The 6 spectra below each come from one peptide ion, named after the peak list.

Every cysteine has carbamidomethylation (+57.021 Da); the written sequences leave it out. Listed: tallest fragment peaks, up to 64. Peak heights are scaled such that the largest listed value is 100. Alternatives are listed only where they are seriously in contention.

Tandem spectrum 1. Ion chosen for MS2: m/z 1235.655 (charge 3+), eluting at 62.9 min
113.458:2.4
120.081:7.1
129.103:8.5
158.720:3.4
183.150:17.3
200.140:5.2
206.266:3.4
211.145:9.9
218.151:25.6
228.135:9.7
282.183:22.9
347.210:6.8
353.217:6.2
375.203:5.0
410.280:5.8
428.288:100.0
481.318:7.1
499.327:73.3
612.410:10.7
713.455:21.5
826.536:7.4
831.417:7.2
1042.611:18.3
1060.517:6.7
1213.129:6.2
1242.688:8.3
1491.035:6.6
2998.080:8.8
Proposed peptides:
#1 VAGFVDLEVSNRPDLYDVFVNLAESEITIAPLAK [0.90]
Elemental formula: C169H266N40O53
Calculated mass: 3703.9349 Da
Peak labels: y2 (218.151); y4 (428.288); y5 (499.327); y6 (612.410); y7 (713.455); y8 (826.536); y10 (1042.611); y12 (1242.688); b3 (228.135); b4 (375.203); b8 (831.417); y1-H2O (129.103); b19-NH3++ (1060.517); a3 (200.140); a4 (347.210); int PL-CO (183.150); int PL (211.145); int IAP (282.183); int APLA (353.217); F immonium (120.081)

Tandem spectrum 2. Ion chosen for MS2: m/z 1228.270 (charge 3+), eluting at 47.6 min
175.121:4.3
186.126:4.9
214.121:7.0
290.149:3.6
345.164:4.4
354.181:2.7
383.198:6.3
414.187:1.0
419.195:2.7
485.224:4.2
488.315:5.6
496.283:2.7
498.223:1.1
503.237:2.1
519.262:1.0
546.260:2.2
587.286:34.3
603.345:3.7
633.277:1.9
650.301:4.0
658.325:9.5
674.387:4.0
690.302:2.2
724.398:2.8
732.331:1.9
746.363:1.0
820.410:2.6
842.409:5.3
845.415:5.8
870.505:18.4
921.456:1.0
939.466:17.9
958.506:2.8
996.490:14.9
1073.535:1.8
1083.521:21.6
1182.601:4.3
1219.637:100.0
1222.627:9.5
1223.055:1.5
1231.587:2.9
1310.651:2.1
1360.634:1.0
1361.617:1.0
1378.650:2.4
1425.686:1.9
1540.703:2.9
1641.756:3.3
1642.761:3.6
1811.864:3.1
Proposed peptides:
#1 [Acetyl]-PLKNQDEINKNVMSAFGLTDDQVSGPPSAPAEDR [0.90]
Elemental formula: C156H248N44O57S
Calculated mass: 3681.7581 Da
Protein: Protein TFG (TFG, Q92734)
Location: 170-203
Peak labels: y1 (175.121); y2 (290.149); y3 (419.195); y5 (587.286); y6 (658.325); y8 (842.409); y9 (939.466); y10 (996.490); y11 (1083.521); y12 (1182.601); y13 (1310.651); y14 (1425.686); y15 (1540.703); y16 (1641.756); y18 (1811.864); y9-H2O (921.456); int NV-CO (186.126); int NV (214.121); int NVM (345.164); y16 iso1 (1642.761)

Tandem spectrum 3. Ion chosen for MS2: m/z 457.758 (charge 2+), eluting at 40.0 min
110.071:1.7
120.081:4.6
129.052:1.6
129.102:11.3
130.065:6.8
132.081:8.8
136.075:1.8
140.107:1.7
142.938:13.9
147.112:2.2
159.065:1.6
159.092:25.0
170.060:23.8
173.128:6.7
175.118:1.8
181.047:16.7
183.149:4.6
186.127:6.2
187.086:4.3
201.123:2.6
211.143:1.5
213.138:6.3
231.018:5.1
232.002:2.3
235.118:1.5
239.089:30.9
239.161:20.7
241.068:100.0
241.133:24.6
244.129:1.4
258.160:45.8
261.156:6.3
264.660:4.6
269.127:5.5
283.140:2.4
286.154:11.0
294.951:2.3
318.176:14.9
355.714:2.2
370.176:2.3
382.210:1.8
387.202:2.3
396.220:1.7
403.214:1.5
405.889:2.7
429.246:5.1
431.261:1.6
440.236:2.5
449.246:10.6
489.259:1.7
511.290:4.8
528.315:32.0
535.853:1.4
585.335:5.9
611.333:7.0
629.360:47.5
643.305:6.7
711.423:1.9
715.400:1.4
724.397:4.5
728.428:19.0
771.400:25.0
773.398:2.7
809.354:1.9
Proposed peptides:
#1 WVTPIGNK [0.99]
Elemental formula: C43H67N11O11
Calculated mass: 913.5022 Da
Protein: Leucine-rich repeat neuronal protein 1 (LRRN1, Q6UXK5)
Location: 459-466
Peak labels: y1 (147.112); y2 (261.156); y3 (318.176); y4 (431.261); y5 (528.315); y5++ (264.660); y6 (629.360); y7 (728.428); b2 (286.154); b3 (387.202); y1-H2O (129.102); y2-NH3 (244.129); y5-NH3 (511.290); y7-H2O++ (355.714); a2 (258.160); p-NH3++ (449.246); int PIGN (382.210); W immonium (159.092)

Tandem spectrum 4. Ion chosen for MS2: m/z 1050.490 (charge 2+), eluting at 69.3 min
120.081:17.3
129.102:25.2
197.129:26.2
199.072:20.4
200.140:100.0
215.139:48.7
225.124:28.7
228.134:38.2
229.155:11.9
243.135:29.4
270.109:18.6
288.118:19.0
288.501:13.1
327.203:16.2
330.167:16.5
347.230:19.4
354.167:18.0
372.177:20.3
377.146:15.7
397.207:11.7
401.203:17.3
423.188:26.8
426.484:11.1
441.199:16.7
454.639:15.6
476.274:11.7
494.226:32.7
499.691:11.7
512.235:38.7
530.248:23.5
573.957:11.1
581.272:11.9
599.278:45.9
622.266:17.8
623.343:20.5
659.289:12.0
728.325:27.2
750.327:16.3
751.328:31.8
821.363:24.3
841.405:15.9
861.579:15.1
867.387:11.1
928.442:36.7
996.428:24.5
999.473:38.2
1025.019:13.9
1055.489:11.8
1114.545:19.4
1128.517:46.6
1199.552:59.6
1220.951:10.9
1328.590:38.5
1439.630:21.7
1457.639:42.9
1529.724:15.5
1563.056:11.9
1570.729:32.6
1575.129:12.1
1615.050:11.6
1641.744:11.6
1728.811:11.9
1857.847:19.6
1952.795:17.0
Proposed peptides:
#1 ELQ[Deamidated]SALEEAEASLEHEEGK [0.99]
Elemental formula: C87H138N22O38
Calculated mass: 2098.9542 Da
Peak labels: y5 (599.278); y6 (728.325); y7 (841.405); y8 (928.442); y9 (999.473); y10 (1128.517); y11 (1199.552); y12 (1328.590); y13 (1457.639); y14 (1570.729); y15 (1641.744); y16 (1728.811); y17 (1857.847); b2 (243.135); b3 (372.177); b5 (530.248); y1-H2O (129.102); y5-H2O (581.272); y13-H2O (1439.630); b2-H2O (225.124); b3-H2O (354.167); b4-H2O (441.199); b5-H2O (512.235); a2 (215.139); int Q[Deamidated]SA-H2O (270.109); int Q[Deamidated]SA (288.118); int LQ[Deamidated]S (330.167); int LQ[Deamidated]SA (401.203)

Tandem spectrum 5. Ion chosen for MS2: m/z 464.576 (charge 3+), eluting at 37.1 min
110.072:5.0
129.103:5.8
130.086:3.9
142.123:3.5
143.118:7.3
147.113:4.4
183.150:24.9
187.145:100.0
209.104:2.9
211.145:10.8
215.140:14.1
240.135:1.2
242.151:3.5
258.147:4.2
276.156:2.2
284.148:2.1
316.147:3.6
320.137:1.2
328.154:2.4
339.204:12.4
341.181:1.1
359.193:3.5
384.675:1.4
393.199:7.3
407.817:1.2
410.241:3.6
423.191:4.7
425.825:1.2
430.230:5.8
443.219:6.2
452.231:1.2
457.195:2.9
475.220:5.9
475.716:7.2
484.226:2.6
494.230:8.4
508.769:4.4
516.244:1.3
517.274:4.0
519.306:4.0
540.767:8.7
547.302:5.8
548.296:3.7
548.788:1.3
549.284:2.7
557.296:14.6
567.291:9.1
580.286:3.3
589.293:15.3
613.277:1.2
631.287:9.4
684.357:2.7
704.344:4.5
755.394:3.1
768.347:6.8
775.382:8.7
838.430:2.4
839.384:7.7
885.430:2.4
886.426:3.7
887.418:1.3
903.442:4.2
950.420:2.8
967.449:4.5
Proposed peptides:
#1 TLPLQAHHAM[Oxidation]EK [0.99]
Elemental formula: C60H98N18O18S
Calculated mass: 1390.7027 Da
Protein: Adiponectin receptor protein 1 (ADIPOR1, Q96A54)
Location: 68-79
Peak labels: y1 (147.113); y2 (276.156); y3 (423.191); y4 (494.230); y5 (631.287); y5++ (316.147); y6 (768.347); y6++ (384.675); y7 (839.384); y8 (967.449); y8++ (484.226); y9++ (540.767); y10++ (589.293); y10+++ (393.199); b2 (215.140); y1-H2O (129.103); y1-NH3 (130.086); y2-H2O (258.147); y3-CH4SO (359.193); y4-CH4SO (430.230); y5-CH4SO (567.291); y5-H2O (613.277); y5-CH4SO++ (284.148); y6-CH4SO (704.344); y7-CH4SO (775.382); y8-CH4SO (903.442); y8-NH3 (950.420); y8-H2O++ (475.220); y8-NH3++ (475.716); y9-CH4SO++ (508.769); y10-CH4SO++ (557.296); y10-H2O++ (580.286); a2 (187.145); int LP-CO (183.150); int AH (209.104); int LP (211.145); int LQ (242.151); int PLQ (339.204); int PLQA (410.241); int PLQAH (547.302); int PLQAHH (684.357); H immonium (110.072)

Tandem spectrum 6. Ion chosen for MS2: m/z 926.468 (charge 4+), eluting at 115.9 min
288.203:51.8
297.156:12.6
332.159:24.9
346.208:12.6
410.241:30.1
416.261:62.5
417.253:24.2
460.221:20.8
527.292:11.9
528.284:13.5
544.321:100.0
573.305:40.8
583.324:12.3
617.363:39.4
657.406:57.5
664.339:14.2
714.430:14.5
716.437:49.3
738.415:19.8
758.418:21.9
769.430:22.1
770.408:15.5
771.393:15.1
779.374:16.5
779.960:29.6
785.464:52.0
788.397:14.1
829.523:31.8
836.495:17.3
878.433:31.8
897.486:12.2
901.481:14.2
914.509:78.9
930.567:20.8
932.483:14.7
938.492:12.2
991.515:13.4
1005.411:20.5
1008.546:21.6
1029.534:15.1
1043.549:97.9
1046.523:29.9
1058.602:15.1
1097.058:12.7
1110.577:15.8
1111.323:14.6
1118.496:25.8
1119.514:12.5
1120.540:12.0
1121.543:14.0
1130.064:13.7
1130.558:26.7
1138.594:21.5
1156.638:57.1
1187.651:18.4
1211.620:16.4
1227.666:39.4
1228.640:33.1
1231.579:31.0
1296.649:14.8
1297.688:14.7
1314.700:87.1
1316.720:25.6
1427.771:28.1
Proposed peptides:
#1 [Acetyl]-ASLAETEGRYCVQLSQIQAQISALEEQLQQIR [0.90]
Elemental formula: C157H260N46O55S
Calculated mass: 3701.8683 Da
Protein: Keratin, type I cytoskeletal 10 (KRT10, P13645)
Location: 391-422
Peak labels: y2 (288.203); y3 (416.261); y4 (544.321); y5 (657.406); y6 (785.464); y7 (914.509); y8 (1043.549); y9 (1156.638); y10 (1227.666); y11 (1314.700); y12 (1427.771); b10 (1120.540); y4-NH3 (527.292); y7-NH3 (897.486); y11-NH3 (1297.688); y13-H2O++ (769.430); b10 iso1 (1121.543)

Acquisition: Sample source (organism): Homo sapiens. Fragmentation was carried out by HCD.